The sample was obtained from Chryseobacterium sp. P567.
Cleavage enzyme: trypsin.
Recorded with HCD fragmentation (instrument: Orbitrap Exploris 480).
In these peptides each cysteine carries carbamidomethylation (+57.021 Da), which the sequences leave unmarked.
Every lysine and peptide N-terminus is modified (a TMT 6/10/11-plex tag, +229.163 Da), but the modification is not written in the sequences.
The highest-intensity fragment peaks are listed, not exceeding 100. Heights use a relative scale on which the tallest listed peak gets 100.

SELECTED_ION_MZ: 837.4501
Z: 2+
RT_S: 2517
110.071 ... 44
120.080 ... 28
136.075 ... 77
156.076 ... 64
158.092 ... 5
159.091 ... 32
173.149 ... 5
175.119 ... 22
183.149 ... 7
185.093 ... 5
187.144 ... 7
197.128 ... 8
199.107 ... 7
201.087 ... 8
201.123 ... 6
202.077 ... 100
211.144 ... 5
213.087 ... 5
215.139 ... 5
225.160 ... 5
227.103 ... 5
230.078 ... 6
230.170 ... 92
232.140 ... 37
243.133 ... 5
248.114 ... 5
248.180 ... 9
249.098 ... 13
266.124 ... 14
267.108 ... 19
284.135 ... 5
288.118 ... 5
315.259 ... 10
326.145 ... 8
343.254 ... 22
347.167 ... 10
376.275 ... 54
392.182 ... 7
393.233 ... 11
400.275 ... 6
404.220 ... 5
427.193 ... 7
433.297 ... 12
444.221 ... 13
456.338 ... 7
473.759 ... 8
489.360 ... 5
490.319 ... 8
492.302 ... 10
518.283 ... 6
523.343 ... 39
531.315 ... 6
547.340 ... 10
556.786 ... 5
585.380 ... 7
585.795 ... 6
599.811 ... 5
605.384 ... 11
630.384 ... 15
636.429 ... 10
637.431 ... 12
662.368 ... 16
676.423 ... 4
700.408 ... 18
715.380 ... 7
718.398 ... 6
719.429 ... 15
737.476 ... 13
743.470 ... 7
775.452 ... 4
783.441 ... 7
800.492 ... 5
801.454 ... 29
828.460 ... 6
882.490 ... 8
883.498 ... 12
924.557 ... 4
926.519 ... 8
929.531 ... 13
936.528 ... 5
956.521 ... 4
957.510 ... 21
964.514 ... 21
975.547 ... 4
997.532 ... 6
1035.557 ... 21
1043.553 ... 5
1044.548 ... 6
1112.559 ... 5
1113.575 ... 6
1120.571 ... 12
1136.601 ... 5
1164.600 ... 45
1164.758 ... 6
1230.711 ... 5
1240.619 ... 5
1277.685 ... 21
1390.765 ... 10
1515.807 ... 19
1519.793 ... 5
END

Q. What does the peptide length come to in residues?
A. Its length is 12 residues.

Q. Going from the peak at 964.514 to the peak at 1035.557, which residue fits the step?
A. With a residue mass of 71.037, alanine (A) matches the gap of 71.043.

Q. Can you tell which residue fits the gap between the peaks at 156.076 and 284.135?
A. The difference is 128.059, which corresponds to glutamine (Q), residue mass 128.059.

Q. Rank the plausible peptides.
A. IIEDTYAELLQH - very strong

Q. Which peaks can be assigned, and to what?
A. 156.076 y1, 284.135 y2, 343.254 b1, 456.338 b2, 585.380 b3, 700.408 b4, 801.454 b5, 964.514 b6, 1035.557 b7, 1164.600 b8, 1277.685 b9, 1390.765 b10, 266.124 y2-H2O, 267.108 y2-NH3, 783.441 b5-H2O, 315.259 a1, 936.528 a6, 1136.601 a8, 110.071 imm H, 136.075 imm Y, 230.170 intact tag

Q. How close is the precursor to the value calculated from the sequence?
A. A theoretical m/z of 837.4510 puts the error at -1.1 ppm.

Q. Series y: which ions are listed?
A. y1 and y2.

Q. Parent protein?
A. ATP-dependent Clp protease ATP-binding subunit (EU348_11715, A0A411DN71, Chryseobacterium indologenes), residues 483 to 494 (not unique: other genes encoding it, 1).

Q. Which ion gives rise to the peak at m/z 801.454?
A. What appears at m/z 801.454 is b5, namely the first 5 residues (IIEDT), charge 1+.